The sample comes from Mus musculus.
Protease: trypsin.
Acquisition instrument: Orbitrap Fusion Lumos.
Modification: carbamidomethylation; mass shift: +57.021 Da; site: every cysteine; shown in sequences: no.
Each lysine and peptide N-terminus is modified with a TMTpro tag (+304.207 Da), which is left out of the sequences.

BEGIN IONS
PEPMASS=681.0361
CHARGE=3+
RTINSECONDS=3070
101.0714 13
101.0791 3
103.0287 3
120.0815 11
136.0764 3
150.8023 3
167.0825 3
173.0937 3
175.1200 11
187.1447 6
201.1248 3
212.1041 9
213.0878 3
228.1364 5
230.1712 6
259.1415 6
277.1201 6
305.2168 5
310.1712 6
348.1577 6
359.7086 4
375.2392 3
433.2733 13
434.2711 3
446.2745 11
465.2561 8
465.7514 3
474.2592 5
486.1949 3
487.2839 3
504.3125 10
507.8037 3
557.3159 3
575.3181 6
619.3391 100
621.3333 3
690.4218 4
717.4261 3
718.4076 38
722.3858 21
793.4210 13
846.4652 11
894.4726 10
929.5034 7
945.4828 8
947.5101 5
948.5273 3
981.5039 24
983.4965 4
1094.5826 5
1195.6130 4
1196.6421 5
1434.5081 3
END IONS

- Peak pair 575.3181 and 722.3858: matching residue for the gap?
  A residue mass of 147.0684, that of phenylalanine (F), matches the observed gap of 147.0677.

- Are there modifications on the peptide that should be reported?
  No modification to report.

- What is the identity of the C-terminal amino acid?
  R (arginine).

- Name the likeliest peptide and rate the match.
  QADVQTLSTAFEAVTR, almost certain

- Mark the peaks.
  imm(Q) 101.0714
imm(F) 120.0815
TA internal 173.0937
y1+ 175.1200
LS internal 201.1248
VQ internal 228.1364
y2-NH3+ 259.1415
FE internal 277.1201
cleaved tag 305.2168
AFE internal 348.1577
y3+ 375.2392
b1+ 433.2733
y4+ 446.2745
b2-NH3+ 487.2839
b2+ 504.3125
y5+ 575.3181
b3+ 619.3391
b4+ 718.4076
y6+ 722.3858
y7+ 793.4210
b5+ 846.4652
y8+ 894.4726
b6-H2O+ 929.5034
b6+ 947.5101
y9+ 981.5039
y10+ 1094.5826

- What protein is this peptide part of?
  Membrane-associated phosphatidylinositol transfer protein 1 (Pitpnm1, O35954), residues 450 to 465.